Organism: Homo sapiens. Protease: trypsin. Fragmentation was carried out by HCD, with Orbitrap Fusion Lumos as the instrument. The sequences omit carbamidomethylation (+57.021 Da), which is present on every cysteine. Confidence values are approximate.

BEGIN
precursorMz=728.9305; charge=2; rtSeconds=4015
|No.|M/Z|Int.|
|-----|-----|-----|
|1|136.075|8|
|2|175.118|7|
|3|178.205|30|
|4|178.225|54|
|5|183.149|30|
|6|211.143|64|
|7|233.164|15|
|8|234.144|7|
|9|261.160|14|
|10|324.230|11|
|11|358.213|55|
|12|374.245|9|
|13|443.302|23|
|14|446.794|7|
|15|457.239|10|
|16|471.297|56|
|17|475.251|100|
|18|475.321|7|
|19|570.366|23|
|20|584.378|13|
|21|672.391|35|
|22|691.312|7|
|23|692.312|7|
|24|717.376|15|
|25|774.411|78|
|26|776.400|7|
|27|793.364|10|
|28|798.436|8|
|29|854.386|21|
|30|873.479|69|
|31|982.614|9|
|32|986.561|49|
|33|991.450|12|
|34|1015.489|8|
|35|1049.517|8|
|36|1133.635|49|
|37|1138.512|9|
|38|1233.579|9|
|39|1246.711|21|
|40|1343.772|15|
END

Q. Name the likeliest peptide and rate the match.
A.
1. IPLFLVGK(gg)PGSSK - confident

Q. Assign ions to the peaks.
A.
- a2, 183.149
- b2, 211.143
- LF-CO internal, 233.164
- y2, 234.144
- LF internal, 261.160
- b3, 324.230
- PLF internal, 358.213
- LFL internal, 374.245
- a4, 443.302
- y5-H2O, 457.239
- b4, 471.297
- y5, 475.251
- PLFLV internal, 570.366
- b5, 584.378
- y12++, 672.391
- y6, 717.376
- y7, 774.411
- y8, 873.479
- b8, 982.614
- y9, 986.561
- y10, 1133.635
- y11, 1246.711
- y12, 1343.772